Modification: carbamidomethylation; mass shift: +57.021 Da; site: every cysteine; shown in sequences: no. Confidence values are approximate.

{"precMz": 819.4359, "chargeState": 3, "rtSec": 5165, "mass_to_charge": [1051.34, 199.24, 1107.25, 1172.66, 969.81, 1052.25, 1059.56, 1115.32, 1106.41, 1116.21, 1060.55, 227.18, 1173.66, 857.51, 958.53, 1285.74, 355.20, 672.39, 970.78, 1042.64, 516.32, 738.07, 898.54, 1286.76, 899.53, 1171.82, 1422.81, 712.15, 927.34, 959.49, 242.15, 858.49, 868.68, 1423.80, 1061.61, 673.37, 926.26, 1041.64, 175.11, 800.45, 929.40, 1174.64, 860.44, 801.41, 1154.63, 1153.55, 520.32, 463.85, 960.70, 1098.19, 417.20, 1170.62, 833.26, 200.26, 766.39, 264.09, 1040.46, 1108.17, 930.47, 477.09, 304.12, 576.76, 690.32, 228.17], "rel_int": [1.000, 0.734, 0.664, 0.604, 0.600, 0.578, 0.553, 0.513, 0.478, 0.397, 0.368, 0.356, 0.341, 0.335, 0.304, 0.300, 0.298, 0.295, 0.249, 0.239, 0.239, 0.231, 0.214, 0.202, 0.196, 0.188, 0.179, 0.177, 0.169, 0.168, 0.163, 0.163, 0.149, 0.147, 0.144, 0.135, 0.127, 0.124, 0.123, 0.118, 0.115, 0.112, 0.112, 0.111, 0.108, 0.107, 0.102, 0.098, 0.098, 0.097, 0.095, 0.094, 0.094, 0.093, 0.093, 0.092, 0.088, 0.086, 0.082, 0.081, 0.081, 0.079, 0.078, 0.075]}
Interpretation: LLQYSDALEHLLTTGQGVVLER with an M+1 precursor
Match confidence: weak, 40%
Runners-up: LLQYSDALEHLLTTGQ(+0.98)GVVLER, very weak, 25%; other, very weak, 35%
Peak annotations for the leading candidate: 175.11 y1 | 199.24 a2 | 227.18 b2 | 304.12 y2 | 355.20 b3 | 417.20 y3 | 516.32 y4 | 576.76 b10-H2O 2+ | 672.39 y6 | 673.37 y6 M+1 | 712.15 y13 2+ | 800.45 y7 | 833.26 y15 2+ | 857.51 y8 | 858.49 y8 M+1 | 868.68 y16 2+ | 926.26 y17 2+ | 958.53 y9 | 959.49 y9 M+1 | 969.81 y18 2+ | 1041.64 y10-H2O | 1051.34 y19 2+ | 1059.56 y10 | 1060.55 y10 M+1 | 1115.32 y20 2+ | 1153.55 b10-NH3 | 1154.63 y11-H2O | 1170.62 b10 | 1171.82 y21 2+ | 1172.66 y11 | 1173.66 y11 M+1 | 1285.74 y12 | 1286.76 y12 M+1 | 1422.81 y13 | 1423.80 y13 M+1

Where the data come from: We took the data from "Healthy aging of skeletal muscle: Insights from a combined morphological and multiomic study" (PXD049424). The sample is from Homo sapiens. Experimental condition: material: skeletal muscle biopsy; clinical group: healthy (no neuromuscular disorder); extract: whole tissue protein lysate, tryptic digest. Digest: trypsin. For these measurements the instrument was Orbitrap Fusion Lumos and fragmentation was done by HCD. MS2 resolution: low (0.5 m/z tolerance).